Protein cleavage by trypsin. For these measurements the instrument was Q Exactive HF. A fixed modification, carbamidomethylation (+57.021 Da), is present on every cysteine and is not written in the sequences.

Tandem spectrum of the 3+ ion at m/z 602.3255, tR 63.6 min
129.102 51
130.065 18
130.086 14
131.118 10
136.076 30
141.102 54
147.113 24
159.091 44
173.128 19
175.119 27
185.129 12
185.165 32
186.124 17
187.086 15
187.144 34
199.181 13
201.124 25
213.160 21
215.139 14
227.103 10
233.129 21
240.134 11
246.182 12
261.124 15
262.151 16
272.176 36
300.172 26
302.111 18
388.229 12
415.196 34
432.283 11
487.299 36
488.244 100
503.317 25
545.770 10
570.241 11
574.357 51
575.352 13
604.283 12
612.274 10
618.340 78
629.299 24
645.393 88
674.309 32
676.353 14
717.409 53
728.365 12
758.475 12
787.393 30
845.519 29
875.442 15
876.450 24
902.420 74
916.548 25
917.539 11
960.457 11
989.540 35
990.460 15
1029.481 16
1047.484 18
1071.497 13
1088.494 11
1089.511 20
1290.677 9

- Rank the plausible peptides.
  {"GKEWQPYASLAAASVVK": "confident, 99%"}

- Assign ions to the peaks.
  y7 at 645.393, y1-H2O at 129.102, y6 at 574.357, imm W at 159.091, imm Y at 136.076, y9 at 845.519, y10 at 916.548, y5 at 503.317, y1 at 147.113, b5 at 629.299, y3^2 at 173.128, b9 at 1047.484, b2 at 186.124, b9-H2O at 1029.481, y1-NH3 at 130.086, y2 at 246.182, y8 at 758.475, y4 at 432.283, b8 at 960.457, b5-NH3 at 612.274
Apparently also in the isolation window: EKYPEVEDVVMVNVR, charge 3, m/z 602.64; its peaks: y1 at 175.119, y3 at 388.229, y4 at 487.299, y5 at 618.340, y6 at 717.409, b9 at 1089.511